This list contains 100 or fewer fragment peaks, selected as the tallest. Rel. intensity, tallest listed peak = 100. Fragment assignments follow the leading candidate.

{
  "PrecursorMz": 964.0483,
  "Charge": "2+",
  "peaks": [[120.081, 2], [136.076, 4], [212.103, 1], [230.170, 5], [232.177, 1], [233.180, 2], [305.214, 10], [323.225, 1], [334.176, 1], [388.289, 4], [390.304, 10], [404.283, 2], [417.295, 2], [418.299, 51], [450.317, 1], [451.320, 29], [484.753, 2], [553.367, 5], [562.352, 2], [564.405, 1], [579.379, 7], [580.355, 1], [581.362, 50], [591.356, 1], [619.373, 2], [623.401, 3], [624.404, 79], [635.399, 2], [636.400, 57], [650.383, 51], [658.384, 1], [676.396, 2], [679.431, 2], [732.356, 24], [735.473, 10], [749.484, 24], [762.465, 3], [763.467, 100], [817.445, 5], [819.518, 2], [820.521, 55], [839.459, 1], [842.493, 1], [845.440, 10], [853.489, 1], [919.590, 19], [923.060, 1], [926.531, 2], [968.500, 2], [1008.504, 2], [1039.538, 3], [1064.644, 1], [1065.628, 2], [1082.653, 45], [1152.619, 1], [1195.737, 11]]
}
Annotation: imm. Y (136.076), tag ion (305.214), internal YVA (334.176), a1 (390.304), b1 (418.299), y1 (451.320), a2 (553.367), y2-17 (562.352), y2 (579.379), b2 (581.362), y3-17 (619.373), y3 (636.400), b3 (732.356), y4 (749.484), a4 (817.445), y5 (820.521), b4 (845.440), y6 (919.590), b5 (1008.504), y7-17 (1065.628), y7 (1082.653), y8 (1195.737)
Best candidate: [TMTpro]-LYC[Trioxidation]IYVAIGQK[TMTpro]
Posterior probability: 90%
Also possible: n/a
Theoretical neutral mass: 1926.0782 Da | Precursor error: +2.0 ppm | Share of listed intensity explained: 59% | Backbone bonds with an ion: 10 of 10 | Protein: ATP synthase subunit alpha (ATP5F1A, A0A9F2WLS9) | Location: 242-252 | Measured neutral mass: 1926.082 Da | Residues the ladder does not order: none

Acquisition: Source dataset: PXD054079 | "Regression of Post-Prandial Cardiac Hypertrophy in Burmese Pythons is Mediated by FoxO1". Species sampled: Python bivittatus. Recorded for this sample: material: heart ventricle tissue; mixed: pooled feeding timepoints (TMT multiplex). The proteins were cleaved with trypsin. Acquisition instrument: Q Exactive HF-X. Where isotope peaks gave a fragment's charge, it was converted to its singly charged m/z.